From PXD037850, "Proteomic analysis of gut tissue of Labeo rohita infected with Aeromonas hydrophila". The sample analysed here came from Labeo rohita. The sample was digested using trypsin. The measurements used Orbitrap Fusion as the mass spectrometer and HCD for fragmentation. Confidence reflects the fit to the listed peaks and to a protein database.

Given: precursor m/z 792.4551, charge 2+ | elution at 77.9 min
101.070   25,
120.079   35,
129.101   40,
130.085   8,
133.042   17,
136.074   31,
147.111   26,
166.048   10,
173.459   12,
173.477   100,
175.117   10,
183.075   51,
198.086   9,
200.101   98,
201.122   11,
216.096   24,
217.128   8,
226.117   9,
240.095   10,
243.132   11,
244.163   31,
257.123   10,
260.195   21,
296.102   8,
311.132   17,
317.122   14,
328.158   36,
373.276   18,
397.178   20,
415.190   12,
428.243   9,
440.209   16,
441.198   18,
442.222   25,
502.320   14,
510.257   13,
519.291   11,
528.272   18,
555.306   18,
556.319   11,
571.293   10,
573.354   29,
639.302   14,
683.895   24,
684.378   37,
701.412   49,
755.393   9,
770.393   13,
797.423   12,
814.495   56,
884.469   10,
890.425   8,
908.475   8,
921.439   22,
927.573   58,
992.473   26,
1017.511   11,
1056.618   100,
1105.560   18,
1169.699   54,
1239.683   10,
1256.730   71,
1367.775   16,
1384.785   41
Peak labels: 101.070 (immonium Q) | 129.101 (y1-H2O) | 130.085 (y1-NH3) | 147.111 (y1) | 183.075 (b2-NH3) | 198.086 (int(QS-H2O)) | 200.101 (b2) | 201.122 (int(SL)) | 216.096 (int(QS)) | 243.132 (int(LE)) | 257.123 (int(QQ)) | 260.195 (y2) | 311.132 (b3-NH3) | 328.158 (b3) | 373.276 (y3) | 397.178 (b4-H2O) | 415.190 (b4) | 442.222 (int(IQAE)) | 502.320 (y4) | 510.257 (b5-H2O) | 528.272 (b5) | 573.354 (y5) | 639.302 (b6-H2O) | 683.895 (y12-H2O++) | 684.378 (y6-NH3) | 701.412 (y6) | 770.393 (b7) | 814.495 (y7) | 927.573 (y8) | 1056.618 (y9) | 1169.699 (y10) | 1256.730 (y11) | 1367.775 (y12-NH3) | 1384.785 (y12)
Likeliest peptide: AQQSLELIQAEIIK [0.99]
Modified residues: none; Theoretical neutral mass: 1582.8930 Da; Mass error: +1.7 ppm; Matched intensity: 67%; Bond coverage: 12 of 13; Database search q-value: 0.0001; Source protein: Kinectin-like isoform X2 (ROHU_037299, A0A498LSE6); Protein positions: 1119-1132; Stretches of unproven order: A1-Q2